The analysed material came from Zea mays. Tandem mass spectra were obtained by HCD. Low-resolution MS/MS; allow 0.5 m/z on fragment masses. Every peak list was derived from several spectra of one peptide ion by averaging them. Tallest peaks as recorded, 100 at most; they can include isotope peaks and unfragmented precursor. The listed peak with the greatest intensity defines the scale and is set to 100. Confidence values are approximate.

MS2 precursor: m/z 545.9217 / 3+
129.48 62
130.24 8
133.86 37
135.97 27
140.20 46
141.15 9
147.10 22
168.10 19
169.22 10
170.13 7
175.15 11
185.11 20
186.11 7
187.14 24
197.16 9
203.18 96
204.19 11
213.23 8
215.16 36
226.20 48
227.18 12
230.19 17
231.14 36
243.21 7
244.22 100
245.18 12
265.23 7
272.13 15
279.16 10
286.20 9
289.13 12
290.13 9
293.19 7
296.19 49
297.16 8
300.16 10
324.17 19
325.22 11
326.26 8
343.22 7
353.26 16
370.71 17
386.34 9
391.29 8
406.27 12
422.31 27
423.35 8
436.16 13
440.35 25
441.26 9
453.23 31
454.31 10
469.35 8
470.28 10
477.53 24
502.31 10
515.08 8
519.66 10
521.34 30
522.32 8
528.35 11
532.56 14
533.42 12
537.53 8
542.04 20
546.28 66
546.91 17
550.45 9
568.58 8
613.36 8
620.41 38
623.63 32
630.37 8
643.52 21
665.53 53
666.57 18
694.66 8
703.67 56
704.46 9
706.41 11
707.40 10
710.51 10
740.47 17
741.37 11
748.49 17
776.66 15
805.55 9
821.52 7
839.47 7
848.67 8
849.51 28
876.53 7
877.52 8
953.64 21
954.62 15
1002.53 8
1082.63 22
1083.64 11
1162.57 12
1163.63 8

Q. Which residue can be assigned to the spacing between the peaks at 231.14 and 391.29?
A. Taking the difference yields 160.15, in agreement with cysteine (C) with carbamidomethylation, residue mass 160.03.

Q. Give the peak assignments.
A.
| m/z | ion |
|---|---|
| 147.10 | y1 |
| 244.22 | y2 |
| 343.22 | y3 |
| 440.35 | y4 |
| 568.58 | y5 |
| 665.53 | y6 |
| 265.23 | y7 3+ |
| 953.64 | y8 |
| 477.53 | y8 2+ |
| 1082.63 | y9 |
| 542.04 | y9 2+ |
| 623.63 | y10 2+ |
| 703.67 | y11 2+ |
| 231.14 | b2 |
| 391.29 | b3 |
| 226.20 | y2-H2O |
| 550.45 | y5-H2O |
| 213.23 | b2-H2O |
| 203.18 | a2 |
| 422.31 | b6 2+ or y4-H2O |
| 441.26 | y4 isotope |
| 666.57 | y6 isotope |
| 954.62 | y8 isotope |
| 1083.64 | y9 isotope |

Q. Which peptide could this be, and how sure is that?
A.
* TEC(+57.02)YEC(+57.02)QPKPVPK 99%

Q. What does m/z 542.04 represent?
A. The signal at m/z 542.04 corresponds to y9 2+, namely the last 9 residues (ECQPKPVPK), charge 2+.

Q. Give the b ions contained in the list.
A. b2 and b3.

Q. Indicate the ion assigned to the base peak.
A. m/z 244.22 is labelled y2, which refers to the last 2 residues (PK), charge 1+.